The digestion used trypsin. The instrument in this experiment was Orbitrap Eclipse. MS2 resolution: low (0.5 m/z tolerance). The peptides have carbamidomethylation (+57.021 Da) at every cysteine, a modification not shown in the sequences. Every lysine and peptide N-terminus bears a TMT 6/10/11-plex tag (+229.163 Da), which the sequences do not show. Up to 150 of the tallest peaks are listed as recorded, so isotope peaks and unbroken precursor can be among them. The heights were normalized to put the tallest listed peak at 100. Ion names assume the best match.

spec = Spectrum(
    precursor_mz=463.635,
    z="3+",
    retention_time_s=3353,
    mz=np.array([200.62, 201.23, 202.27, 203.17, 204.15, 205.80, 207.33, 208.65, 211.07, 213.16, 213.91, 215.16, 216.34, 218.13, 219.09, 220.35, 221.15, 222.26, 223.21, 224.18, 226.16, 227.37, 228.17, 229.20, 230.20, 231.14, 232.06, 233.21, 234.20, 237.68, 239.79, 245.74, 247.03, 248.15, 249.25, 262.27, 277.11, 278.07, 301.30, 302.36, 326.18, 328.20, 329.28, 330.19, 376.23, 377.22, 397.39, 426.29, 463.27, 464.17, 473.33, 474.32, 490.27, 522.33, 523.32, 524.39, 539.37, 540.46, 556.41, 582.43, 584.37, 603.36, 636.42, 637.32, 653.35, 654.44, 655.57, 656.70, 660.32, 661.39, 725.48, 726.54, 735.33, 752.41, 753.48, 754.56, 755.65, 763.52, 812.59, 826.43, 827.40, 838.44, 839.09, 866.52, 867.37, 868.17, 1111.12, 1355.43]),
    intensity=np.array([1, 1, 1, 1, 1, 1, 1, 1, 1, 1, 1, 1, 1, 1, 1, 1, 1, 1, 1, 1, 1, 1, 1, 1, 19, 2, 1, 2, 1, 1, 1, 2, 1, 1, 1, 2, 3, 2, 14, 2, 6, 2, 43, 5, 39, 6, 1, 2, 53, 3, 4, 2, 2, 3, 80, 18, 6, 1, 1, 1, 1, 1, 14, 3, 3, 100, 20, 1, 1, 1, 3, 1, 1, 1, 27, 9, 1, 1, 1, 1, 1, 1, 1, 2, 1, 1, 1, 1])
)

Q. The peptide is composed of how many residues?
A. Number of residues: 8.

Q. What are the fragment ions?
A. 376.23 y1, 523.32 y2, 262.27 y2^2+, 636.42 y3, 329.28 b1, 539.37 b3, 654.44 b4, 753.48 b5, 473.33 y6-18^2+, 301.30 a1, 725.48 a5, 524.39 y2 isotope, 540.46 b3 isotope, 637.32 y3 isotope, 655.57 b4 isotope, 754.56 b5 isotope

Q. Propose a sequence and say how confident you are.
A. VPLDVIFK
Certainty: high
Close rivals: none

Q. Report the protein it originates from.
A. Lysosome-associated membrane glycoprotein 2 (Lamp2, P17047), residues 141 to 148.